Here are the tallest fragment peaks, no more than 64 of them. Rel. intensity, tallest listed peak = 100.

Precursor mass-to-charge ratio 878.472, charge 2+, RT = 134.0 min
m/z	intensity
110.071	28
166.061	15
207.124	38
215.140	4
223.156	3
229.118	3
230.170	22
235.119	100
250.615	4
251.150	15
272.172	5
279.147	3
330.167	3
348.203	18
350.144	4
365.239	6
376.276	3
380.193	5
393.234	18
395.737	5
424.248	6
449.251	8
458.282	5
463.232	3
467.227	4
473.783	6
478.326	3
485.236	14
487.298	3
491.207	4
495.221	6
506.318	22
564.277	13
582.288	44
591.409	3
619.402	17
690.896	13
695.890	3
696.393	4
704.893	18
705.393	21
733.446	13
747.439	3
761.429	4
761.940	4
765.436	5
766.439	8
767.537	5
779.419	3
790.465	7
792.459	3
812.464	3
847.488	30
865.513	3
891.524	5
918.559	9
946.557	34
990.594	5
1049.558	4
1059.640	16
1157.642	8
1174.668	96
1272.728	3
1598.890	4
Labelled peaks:
| m/z | ion |
|---|---|
| 485.236 | y4 |
| 582.288 | y5 +P |
| 393.234 | b1 +(tmt)-Y |
| 506.318 | b2 +L |
| 619.402 | b3 +L |
| 733.446 | b4 +N |
| 790.465 | b5 +G |
| 847.488 | b6 +G |
| 946.557 | b7 +V |
| 1059.640 | b8 +I |
| 1174.668 | b9 +D |
| 704.893 | b11 2+ +PH |
| 761.429 | b12 2+ +L |
| 330.167 | y3-H2O |
| 467.227 | y4-H2O |
| 564.277 | y5-H2O |
| 1157.642 | b9-NH3 |
| 695.890 | b11-H2O 2+ |
| 365.239 | a1 |
| 478.326 | a2 |
| 591.409 | a3 |
| 918.559 | a7 |
| 207.124 | PH-CO internal |
| 215.140 | LT internal |
| 223.156 | HL-CO internal |
| 229.118 | ID internal |
| 235.119 | PH internal |
| 251.150 | HL internal |
| 348.203 | PHL internal |
| 350.144 | DPH internal |
| 449.251 | PHLT internal |
| 463.232 | IDPH internal |
| 110.071 | imm. H |
| 230.170 | intact tag |
| 696.393 | b11-H2O 2+ isotope |
| 705.393 | b11 2+ isotope |
Match: (tmt)-YLLNGGVIDPHLTD - 0.90
Mods: a TMT 6/10/11-plex tag on the N-terminus | Share of listed intensity explained: 83% | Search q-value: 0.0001

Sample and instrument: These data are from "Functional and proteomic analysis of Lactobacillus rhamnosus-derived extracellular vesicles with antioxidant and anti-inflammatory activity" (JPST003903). Origin (species): Lacticaseibacillus rhamnosus. Conditions of this sample: strain: BS-Pro-8 (KCTC 15876BP); material: bacterial vesicles (extracellular vesicles and cell-derived vesicles, pooled); method: TMT 6-plex, nano-LC C18, Orbitrap Exploris 480; tmt channels: extracellular vesicles and cell-derived vesicles. Digestion was done with trypsin. Fragmentation = HCD.